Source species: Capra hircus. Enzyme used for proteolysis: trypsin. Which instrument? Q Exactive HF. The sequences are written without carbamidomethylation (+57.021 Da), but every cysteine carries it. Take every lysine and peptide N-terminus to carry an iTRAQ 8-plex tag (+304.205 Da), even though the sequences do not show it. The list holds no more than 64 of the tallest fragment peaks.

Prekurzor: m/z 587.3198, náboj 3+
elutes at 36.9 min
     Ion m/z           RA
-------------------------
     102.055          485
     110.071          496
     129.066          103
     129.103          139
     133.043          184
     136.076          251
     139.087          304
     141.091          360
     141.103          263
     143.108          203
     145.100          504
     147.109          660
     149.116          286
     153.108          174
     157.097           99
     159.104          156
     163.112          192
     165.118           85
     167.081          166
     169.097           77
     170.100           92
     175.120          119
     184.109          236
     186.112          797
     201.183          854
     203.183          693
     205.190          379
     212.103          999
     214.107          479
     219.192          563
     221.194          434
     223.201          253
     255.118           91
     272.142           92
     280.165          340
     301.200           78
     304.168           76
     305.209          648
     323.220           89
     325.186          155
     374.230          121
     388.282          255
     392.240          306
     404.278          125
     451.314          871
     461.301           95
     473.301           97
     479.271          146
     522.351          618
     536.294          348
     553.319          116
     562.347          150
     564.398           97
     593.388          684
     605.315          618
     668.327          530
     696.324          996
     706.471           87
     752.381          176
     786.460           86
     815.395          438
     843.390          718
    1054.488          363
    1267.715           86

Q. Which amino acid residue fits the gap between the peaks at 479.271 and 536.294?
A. Difference 57.023, in line with glycine (G) (residue mass 57.021).

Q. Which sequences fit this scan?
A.
1. SSGCFPNIAAK (firm)

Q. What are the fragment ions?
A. imm(C(cam)) at 133.043, whole tag at 305.209, PNI internal at 325.186, b1 at 392.240, y1 at 451.314, b2 at 479.271, y2 at 522.351, b3 at 536.294, y3 at 593.388, a4 at 668.327, b4 at 696.324, y4 at 706.471, a5 at 815.395, b5 at 843.390, b7 at 1054.488

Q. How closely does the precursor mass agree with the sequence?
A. The error is -9.8 ppm, given a calculated m/z of 587.3255.

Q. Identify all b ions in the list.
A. b1, b2, b3, b4, b5 and b7.

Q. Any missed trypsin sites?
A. None present.

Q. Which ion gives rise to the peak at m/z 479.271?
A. Ion b2 is the peak at m/z 479.271: the first 2 residues (SS), charge 1+.